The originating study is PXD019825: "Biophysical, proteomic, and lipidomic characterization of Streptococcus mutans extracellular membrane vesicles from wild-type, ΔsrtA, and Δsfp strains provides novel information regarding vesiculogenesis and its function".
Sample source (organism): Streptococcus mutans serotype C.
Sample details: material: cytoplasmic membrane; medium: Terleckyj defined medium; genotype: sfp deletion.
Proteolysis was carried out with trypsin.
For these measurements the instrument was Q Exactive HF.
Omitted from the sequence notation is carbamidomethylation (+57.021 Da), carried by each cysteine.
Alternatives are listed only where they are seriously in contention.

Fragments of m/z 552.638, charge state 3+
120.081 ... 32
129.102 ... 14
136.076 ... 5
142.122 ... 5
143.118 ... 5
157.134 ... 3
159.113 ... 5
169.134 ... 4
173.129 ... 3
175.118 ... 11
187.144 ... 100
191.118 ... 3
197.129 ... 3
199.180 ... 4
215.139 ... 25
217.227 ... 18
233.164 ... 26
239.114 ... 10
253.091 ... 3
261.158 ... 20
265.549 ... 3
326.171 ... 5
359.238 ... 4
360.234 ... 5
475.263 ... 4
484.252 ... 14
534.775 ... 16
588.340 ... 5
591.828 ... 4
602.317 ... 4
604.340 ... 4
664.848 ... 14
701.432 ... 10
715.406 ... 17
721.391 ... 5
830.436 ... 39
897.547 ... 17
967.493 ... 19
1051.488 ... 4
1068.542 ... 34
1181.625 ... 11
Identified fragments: 120.081 -> imm. F | 175.118 -> y1 | 187.144 -> a2 | 197.129 -> b2-H2O | 215.139 -> b2 | 233.164 -> internal IF-CO | 239.114 -> internal TH | 253.091 -> internal HD | 261.158 -> internal IF | 359.238 -> y3 | 484.252 -> y8²⁺ | 534.775 -> y9²⁺ | 602.317 -> y5 | 664.848 -> y11²⁺ | 715.406 -> y6 | 721.391 -> y12²⁺ | 830.436 -> y7 | 967.493 -> y8 | 1068.542 -> y9 | 1181.625 -> y10
ID: TIIFITHDLNEALR [90%]
Chemical formula: C75H122N20O22 | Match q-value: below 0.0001 | Protein: Quaternary amine transport ATP-binding protein (IGS65_002935, A0AAX1K3U8) | Organism: Streptococcus mutans | Neutral mass: 1654.892 Da